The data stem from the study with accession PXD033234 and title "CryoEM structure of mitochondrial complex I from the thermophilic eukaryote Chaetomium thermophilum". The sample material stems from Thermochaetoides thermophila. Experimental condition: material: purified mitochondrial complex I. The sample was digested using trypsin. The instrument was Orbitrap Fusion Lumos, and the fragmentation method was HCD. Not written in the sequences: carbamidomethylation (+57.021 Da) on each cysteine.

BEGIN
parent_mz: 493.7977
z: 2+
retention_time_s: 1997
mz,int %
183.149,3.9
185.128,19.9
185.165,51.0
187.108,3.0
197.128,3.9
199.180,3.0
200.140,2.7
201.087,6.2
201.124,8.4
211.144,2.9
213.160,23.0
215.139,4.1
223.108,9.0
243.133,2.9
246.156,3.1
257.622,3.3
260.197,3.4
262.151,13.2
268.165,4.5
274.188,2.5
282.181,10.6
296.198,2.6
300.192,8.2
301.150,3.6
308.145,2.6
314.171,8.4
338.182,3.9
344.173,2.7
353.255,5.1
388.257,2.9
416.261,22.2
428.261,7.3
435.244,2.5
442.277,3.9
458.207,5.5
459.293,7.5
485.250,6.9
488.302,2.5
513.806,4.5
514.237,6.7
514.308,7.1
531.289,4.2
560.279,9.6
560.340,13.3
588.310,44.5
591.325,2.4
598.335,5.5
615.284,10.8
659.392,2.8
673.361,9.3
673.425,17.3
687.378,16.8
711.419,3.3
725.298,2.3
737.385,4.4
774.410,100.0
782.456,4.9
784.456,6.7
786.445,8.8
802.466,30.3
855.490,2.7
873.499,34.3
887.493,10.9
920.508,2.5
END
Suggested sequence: IAELTAQLK, 0.99
Modifications: none
Formula: C44H79N11O14
Calculated monoisotopic mass: 985.5808 Da
Error: +0.1 ppm
Explained intensity: 23%
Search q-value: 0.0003
Taxon: Chaetomium thermophilum
Residues whose order the peaks leave open: L8-K9
Peak annotations: 185.128 (b2) | 260.197 (y2) | 301.150 (internal TAQ) | 314.171 (b3) | 388.257 (y3) | 459.293 (y4) | 560.340 (y5) | 673.425 (y6) | 784.456 (y7-H2O) | 802.466 (y7) | 855.490 (y8-H2O) | 873.499 (y8)
Probably co-isolated: VLSVGDGIAR (2+, m/z 493.78): 213.160 (b2) | 246.156 (y2) | 300.192 (b3) | 416.261 (y4) | 531.289 (y5) | 588.310 (y6) | 687.378 (y7) | 774.410 (y8) | 887.493 (y9)